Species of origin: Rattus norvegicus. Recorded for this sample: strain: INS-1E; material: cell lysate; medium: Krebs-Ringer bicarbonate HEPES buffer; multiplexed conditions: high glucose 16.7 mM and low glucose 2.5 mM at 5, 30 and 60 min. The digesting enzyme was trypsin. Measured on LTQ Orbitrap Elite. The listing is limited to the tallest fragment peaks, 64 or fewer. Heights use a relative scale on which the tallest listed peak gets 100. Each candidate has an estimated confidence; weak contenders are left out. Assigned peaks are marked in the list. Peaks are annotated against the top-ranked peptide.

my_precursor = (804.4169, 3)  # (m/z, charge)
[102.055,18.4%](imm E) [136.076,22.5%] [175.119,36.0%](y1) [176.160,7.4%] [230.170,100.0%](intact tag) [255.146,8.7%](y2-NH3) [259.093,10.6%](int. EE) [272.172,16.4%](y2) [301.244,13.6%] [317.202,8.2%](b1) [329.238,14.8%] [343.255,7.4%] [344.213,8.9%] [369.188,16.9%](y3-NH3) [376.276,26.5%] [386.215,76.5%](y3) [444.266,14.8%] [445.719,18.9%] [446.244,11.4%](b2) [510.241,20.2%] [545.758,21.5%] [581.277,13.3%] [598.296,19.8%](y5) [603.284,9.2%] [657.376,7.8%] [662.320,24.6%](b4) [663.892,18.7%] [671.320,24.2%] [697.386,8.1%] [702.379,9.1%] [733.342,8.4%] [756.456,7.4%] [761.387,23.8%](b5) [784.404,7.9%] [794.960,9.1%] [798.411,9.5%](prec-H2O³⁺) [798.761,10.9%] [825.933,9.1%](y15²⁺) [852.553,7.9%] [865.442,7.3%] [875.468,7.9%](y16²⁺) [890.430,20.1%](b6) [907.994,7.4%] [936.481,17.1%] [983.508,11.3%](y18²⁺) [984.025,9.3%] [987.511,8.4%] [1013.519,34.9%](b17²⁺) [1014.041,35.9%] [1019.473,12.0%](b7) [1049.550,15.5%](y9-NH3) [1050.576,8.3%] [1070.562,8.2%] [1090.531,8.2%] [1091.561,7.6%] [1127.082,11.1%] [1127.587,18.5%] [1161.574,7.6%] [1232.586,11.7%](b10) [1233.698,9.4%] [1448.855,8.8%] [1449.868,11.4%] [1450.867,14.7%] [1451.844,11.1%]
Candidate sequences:
1. (+229.16)-SESEVEEAAAIIAQRPDNPR: firm, 99%
PTMs: a TMT 6/10/11-plex tag on the N-terminus; Molecular formula: C98[13C]4H168N29[15N]O37; Intensity explained: 49%; Bonds covered: 11 of 19; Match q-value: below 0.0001; Protein: Drebrin (Dbn1, Q07266); Residues: 272-291; Organism: Rattus norvegicus; Neutral mass: 2410.229 Da; Stretches of unproven order: S3-E4, I11-R15, P16-D17